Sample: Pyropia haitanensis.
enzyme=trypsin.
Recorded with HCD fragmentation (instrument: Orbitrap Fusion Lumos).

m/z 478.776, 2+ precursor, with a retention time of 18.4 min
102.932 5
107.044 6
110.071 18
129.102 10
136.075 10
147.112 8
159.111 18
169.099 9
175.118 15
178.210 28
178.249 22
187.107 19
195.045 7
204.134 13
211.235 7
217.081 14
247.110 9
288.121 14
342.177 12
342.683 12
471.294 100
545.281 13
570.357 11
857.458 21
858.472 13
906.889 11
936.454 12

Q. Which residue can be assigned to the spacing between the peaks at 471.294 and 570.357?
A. The residue mass of valine (V) is 99.068, which matches the gap of 99.063.

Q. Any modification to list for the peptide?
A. No, none.

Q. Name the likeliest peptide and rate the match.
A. VSEAVPGIGK
Confidence: 99%

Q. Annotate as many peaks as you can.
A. y5 at 471.294; y9 at 857.458; b2 at 187.107; a2 at 159.111; internal SE at 217.081; y2 at 204.134; y6 at 570.357; y1-18 at 129.102; b2-18 at 169.099; y1 at 147.112

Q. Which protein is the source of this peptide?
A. Uncharacterized protein (I4F81_001679, A0ACC3BMA6, Pyropia yezoensis), residues 175 to 184.

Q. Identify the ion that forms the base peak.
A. The identity of the m/z 471.294 peak is y5: the last 5 residues (PGIGK), charge 1+.

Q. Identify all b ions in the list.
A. b2.